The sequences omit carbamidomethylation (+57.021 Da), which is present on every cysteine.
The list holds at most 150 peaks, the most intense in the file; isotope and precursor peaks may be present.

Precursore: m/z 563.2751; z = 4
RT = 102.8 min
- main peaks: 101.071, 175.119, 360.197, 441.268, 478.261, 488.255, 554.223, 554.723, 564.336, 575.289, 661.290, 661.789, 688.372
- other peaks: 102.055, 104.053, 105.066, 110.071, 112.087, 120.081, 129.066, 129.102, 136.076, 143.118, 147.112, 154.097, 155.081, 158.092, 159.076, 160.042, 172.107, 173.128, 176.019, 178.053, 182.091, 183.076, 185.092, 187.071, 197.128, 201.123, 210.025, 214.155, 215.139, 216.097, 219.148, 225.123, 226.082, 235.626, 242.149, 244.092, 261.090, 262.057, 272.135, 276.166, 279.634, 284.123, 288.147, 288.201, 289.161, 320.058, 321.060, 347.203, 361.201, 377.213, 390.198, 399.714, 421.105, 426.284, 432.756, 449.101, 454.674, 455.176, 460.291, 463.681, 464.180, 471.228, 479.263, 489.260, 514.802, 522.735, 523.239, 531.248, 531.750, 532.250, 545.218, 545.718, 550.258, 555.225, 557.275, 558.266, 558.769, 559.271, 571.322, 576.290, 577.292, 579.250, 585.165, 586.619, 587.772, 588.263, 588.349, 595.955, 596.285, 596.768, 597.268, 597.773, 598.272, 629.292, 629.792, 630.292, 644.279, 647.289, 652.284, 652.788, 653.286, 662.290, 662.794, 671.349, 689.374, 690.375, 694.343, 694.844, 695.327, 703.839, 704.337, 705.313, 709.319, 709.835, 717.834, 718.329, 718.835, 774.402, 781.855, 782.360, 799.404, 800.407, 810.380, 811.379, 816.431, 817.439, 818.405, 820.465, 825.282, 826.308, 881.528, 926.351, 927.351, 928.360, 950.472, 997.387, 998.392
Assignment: KKM(+15.99)EGDLNEMEIQLSQANR (0.99)
Mass error: -3.0 ppm | Explained intensity: 50% | Cleavages seen: 12 of 18 | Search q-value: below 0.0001 | Observed mass: 2249.071 Da
Annotated peaks: immonium Q = 101.071 | immonium E = 102.055 | immonium M = 104.053 | immonium R-NH3 = 112.087 | b2++ = 129.102 | y1-NH3+ = 158.092 | int. EG-CO = 159.076 | int. LS-CO = 173.128 | y1+ = 175.119 | int. EG = 187.071 | int. LS = 201.123 | int. IQ-CO = 214.155 | int. SQ = 216.097 | int. NE-H2O = 226.082 | int. IQ = 242.149 | int. NE = 244.092 | int. EM = 261.090 | y2-NH3+ = 272.135 | y5-NH3++ = 279.634 | y5++ = 288.147 | y2+ = 289.161 | y3+ = 360.197 | y3+ isotope = 361.201 | y7-H2O++ = 399.714 | y4-NH3+ = 471.228 | y4+ = 488.255 | y4+ isotope = 489.260 | b9-NH3++ = 522.735 | b9-NH3++ isotope = 523.239 | b9++ = 531.248 | b9++ isotope = 531.750 | b9++ 2nd isotope = 532.250 | y5-H2O+ = 557.275 | y5-NH3+ = 558.266 | precursor-H2O++++ = 558.769 | y5+ = 575.289 | y5+ isotope = 576.290 | y5+ 2nd isotope = 577.292 | b10++ = 596.768 | b10++ isotope = 597.268 | b10++ 2nd isotope = 597.773 | b10++ 3rd isotope = 598.272 | b11-H2O++ = 652.284 | b11-H2O++ isotope = 652.788 | b11-H2O++ 2nd isotope = 653.286 | b11++ = 661.290 | b11++ isotope = 661.789 | b11++ 2nd isotope = 662.290 | b11++ 3rd isotope = 662.794 | y6-NH3+ = 671.349 | y6+ = 688.372 | y6+ isotope = 689.374 | y6+ 2nd isotope = 690.375 | b12-NH3++ = 709.319 | b12++ = 717.834 | b12++ isotope = 718.329 | b12++ 2nd isotope = 718.835 | b13++ = 781.855 | y7-NH3+ = 799.404 | y7-NH3+ isotope = 800.407 | y7+ = 816.431 | y7+ isotope = 817.439 | b7+ = 818.405

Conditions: The study's record names Homo sapiens and Mus musculus. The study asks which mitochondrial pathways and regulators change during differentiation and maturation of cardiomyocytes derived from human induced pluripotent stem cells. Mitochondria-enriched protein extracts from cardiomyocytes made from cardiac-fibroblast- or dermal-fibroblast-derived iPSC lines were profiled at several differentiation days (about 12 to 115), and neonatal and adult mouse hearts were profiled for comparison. Sample details: material: heart; time: adult (90 days); extract: mitochondria-enriched protein extract. The protease here was trypsin. The measurements were made on Q Exactive.